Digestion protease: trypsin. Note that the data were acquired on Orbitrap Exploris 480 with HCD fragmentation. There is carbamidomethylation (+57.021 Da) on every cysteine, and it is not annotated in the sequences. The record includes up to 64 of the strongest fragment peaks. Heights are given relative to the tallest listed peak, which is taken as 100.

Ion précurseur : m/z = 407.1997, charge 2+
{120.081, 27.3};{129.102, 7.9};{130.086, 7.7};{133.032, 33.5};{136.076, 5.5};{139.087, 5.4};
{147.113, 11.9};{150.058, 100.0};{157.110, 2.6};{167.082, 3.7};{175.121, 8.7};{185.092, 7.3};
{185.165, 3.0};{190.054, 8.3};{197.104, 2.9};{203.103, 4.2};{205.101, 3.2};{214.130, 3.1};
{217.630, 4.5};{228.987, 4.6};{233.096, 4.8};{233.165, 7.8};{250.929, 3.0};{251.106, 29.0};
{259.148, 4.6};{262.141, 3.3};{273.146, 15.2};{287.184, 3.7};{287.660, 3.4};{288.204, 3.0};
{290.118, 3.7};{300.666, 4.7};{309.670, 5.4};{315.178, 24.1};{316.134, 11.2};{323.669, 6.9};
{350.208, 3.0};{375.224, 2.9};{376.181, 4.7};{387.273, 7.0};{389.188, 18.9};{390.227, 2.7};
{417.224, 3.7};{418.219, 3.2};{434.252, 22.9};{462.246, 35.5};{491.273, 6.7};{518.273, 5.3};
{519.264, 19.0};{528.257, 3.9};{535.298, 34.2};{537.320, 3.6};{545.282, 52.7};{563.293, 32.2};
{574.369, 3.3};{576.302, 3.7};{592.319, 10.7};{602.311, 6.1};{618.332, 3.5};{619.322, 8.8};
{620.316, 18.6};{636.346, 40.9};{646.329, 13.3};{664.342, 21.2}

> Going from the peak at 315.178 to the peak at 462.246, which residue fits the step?
The interval measures 147.068 and matches phenylalanine (F), residue mass 147.068.

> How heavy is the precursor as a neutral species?
In daltons, 812.385, from (m/z − 1.00728) × 2.

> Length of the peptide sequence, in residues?
Length: 7 residues.

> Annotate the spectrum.
- y1 +M, 150.058
- y2 +T, 251.106
- b2 +RG, 214.130
- b3 +T, 315.178
- b4 +F, 462.246
- b5 +T, 563.293
- b6 +T, 664.342
- y2-H2O, 233.096
- b2-NH3, 197.104
- b5-H2O, 545.282
- b5-H2O++, 273.146
- b6-H2O, 646.329
- b6-H2O++, 323.669
- a3, 287.184
- a4, 434.252
- a5, 535.298
- a6, 636.346
- TT-H2O internal, 185.092
- TT internal, 203.103
- imm(F), 120.081

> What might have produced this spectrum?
{"RGTFTTM": "good"}

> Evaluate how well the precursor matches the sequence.
The expected m/z is 407.1998, making the error -0.3 ppm.

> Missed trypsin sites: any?
Yes; the enzyme missed 1, after R1.

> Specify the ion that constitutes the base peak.
m/z 150.058 corresponds to y1, i.e. the last residue (M), charge 1+.

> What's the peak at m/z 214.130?
m/z 214.130 represents b2, namely the first 2 residues (RG), charge 1+.